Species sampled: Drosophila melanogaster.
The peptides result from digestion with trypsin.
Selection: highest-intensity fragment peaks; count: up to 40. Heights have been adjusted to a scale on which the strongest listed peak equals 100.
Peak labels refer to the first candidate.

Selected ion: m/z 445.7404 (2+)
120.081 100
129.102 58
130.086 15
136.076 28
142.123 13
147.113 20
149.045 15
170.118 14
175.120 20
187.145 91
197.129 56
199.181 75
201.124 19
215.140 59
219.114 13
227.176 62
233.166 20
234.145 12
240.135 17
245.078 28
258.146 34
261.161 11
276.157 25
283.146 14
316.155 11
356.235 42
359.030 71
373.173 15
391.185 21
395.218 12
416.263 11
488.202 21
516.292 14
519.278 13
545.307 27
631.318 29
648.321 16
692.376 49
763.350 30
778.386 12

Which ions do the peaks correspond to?
175.12 -> y_1 +R | 416.26 -> y_3 +QL | 545.31 -> y_4 +E | 692.38 -> y_5 +F | 395.22 -> y_6(2+) +P | 120.08 -> Imm-F

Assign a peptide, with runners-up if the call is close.
TPFEQLR
Est. probability: 98%
Likely also present: ELLTLDEKDEK (3+), giving 147.11 -> y_1 | 276.16 -> y_2 | 391.19 -> y_3 | 519.28 -> y_4 | 648.32 -> y_5 | 763.35 -> y_6